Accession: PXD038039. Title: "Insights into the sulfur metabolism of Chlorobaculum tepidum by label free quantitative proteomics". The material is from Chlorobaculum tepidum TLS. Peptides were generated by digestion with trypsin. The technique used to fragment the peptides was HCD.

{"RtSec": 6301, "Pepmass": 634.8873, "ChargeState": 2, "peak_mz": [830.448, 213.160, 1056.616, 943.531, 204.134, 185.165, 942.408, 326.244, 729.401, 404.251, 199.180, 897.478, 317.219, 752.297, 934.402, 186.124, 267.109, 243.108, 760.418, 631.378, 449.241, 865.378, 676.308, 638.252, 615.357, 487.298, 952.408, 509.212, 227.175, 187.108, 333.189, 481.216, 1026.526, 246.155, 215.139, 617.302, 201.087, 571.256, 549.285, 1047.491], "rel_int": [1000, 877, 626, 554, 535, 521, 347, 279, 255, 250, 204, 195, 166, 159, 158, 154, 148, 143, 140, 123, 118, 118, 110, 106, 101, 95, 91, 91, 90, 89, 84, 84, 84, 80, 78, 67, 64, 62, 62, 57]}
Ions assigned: [(185.165, "a2"), (199.180, "int LI-CO"), (213.160, "b2"), (215.139, "int IT"), (227.175, "int LI"), (243.108, "int NQ"), (246.155, "y2"), (326.244, "b3"), (487.298, "y5"), (615.357, "y6"), (729.401, "y7"), (830.448, "y8"), (943.531, "y9"), (1056.616, "y10")]
Likeliest peptide: IVLITNQAGIAR
Estimated probability: 99%
Alternatives: none close
PTMs: none | Chemical formula: C56H101N17O16 | Calculated monoisotopic mass: 1267.7612 Da | Precursor mass error: -0.9 ppm | Explained intensity: 57% | Bonds covered: 7 of 11 | Measured neutral mass: 1267.760 Da | Stretches of unproven order: I1-V2, A8-I10, A11-R12